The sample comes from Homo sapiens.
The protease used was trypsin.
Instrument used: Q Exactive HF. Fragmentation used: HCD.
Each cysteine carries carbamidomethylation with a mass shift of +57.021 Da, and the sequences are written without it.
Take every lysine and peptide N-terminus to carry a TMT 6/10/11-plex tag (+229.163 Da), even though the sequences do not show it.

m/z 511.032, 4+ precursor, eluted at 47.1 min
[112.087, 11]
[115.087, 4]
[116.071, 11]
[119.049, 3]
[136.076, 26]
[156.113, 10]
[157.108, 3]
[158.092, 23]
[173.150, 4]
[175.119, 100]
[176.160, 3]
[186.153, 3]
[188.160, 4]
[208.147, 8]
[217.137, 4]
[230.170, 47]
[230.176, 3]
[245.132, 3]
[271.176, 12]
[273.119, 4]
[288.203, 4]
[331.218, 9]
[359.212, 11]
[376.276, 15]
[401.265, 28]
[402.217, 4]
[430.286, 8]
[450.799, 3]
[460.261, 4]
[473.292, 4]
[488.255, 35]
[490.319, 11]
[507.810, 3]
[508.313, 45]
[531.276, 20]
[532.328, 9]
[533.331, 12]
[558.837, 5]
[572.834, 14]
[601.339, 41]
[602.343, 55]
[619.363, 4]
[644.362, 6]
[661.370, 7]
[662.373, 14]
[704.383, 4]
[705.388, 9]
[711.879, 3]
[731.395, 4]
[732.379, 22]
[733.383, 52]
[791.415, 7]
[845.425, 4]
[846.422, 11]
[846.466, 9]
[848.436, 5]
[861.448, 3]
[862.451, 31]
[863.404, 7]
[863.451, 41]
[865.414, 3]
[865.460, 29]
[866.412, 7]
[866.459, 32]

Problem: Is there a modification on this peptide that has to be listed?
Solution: No reportable modification.

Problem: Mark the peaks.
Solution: Y immonium = 136.076, tag ion = 230.170, y1 = 376.276, b3++ = 401.265, b4++ = 450.799, y2-NH3 = 473.292, y2 = 490.319, b5++ = 508.313, b6++ = 572.834, y3 = 619.363, b8++ = 711.879

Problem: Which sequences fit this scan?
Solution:
1) KVDVDEYDENK (confidence 99%)